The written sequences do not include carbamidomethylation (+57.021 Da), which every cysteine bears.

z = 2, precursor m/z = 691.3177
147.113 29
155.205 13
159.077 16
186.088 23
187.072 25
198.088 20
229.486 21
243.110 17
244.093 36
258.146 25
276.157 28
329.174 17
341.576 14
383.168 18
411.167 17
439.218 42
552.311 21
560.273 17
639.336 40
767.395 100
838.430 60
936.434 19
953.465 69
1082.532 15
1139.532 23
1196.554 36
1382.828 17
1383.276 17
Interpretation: GGAGGEN(deam)AGASLYEK
Conf.: very high, 99%
Could also be: none close
Mods: deamidation on N7 | Formula: C57H88N16O24 | Intensity explained: 79% | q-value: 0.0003 | Observed mass: 1380.621 Da | Residues whose order the peaks leave open: G1-A3, G5-E6, G9-A10
Fragment matches: [(147.113, "y1"), (159.077, "int(AS)"), (186.088, "b3"), (187.072, "int(GE)"), (243.110, "b4"), (244.093, "int(GGE)"), (258.146, "y2-H2O"), (276.157, "y2"), (411.167, "b6-H2O"), (439.218, "y3"), (552.311, "y4"), (639.336, "y5"), (767.395, "y7"), (838.430, "y8"), (936.434, "y9-NH3"), (953.465, "y9"), (1139.532, "y11"), (1196.554, "y12")]

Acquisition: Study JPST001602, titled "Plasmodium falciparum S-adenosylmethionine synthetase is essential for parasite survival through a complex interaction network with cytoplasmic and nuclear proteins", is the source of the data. Proteins were proteolysed with trypsin. These are HCD spectra.